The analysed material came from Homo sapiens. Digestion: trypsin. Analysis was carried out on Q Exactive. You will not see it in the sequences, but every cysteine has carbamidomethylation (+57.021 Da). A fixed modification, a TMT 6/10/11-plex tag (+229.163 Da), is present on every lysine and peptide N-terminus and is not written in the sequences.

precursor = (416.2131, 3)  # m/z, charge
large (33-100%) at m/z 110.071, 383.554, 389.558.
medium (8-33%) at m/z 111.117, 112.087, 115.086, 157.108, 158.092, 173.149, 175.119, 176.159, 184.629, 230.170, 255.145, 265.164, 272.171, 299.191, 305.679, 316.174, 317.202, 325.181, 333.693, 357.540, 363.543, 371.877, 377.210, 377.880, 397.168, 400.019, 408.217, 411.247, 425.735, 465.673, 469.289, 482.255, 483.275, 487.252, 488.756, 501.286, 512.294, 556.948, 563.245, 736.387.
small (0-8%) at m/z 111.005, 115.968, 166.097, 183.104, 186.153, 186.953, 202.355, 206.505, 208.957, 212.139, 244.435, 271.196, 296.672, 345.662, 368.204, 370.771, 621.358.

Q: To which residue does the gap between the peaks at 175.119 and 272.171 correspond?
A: They sit 97.052 apart, and that matches proline (P) (residue mass 97.053).

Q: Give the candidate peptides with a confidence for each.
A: S[+79.9663]PSHTRPR - very high, 98%

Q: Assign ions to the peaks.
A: imm. H = 110.071, imm. R-NH3 = 112.087, y1-H2O = 157.108, y1-NH3 = 158.092, y1 = 175.119, intact tag = 230.170, y2-NH3 = 255.145, y4(2+) = 265.164, y2 = 272.171, y5-NH3(2+) = 325.181, y5(2+) = 333.693, y6-H2O(2+) = 368.204, y6(2+) = 377.210, parent-H3PO4(3+) = 383.554, b1 = 397.168, y3-NH3 = 411.247, y7(2+) = 425.735, b3-H3PO4 = 483.275, y4-NH3 = 512.294, b3-H2O = 563.245, y6-NH3 = 736.387

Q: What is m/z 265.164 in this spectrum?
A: The signal at m/z 265.164 is annotated y4(2+): the last 4 residues (TRPR), charge 2+.

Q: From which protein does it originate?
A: Serine/arginine repetitive matrix protein 1 (SRRM1, Q8IYB3), residues 292 to 299.